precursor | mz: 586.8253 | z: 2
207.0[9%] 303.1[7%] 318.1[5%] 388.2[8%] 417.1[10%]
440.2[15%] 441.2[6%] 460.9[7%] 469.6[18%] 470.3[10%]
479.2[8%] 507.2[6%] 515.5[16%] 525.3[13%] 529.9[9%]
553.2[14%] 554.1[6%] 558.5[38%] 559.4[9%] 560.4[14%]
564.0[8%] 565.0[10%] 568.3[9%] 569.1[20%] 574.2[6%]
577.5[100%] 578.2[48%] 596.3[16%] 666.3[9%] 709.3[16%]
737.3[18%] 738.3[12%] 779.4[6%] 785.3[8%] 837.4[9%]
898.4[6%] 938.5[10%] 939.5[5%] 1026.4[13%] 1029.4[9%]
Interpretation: SFTQLAHLQK
Match confidence: 99%
Modifications: none
Elemental formula: C53H85N15O15
Calculated monoisotopic mass: 1171.6350 Da
Mass error: +0.9 ppm
Observed mass: 1171.636 Da
Order not fixed by the main ion series: S1-F2
Annotated peaks: 207.0 is a2; 318.1 is b3-H2O; 388.2 is y3; 460.9 is y8-H2O^2+; 507.2 is y4-H2O; 525.3 is y4; 577.5 is prec-H2O^2+; 596.3 is y5; 709.3 is y6; 785.3 is b7; 837.4 is y7; 898.4 is b8; 938.5 is y8; 939.5 is y8 iso1; 1026.4 is b9

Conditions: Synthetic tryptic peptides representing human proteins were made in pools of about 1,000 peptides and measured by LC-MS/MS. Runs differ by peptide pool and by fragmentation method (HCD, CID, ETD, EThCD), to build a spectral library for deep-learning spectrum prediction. Sample conditions: run type: standard; material: synthetic tryptic peptide pool. Spectra were recorded on Orbitrap Fusion ETD using CID fragmentation. Low-resolution MS/MS; allow 0.5 m/z on fragment masses. Material: synthetic peptides.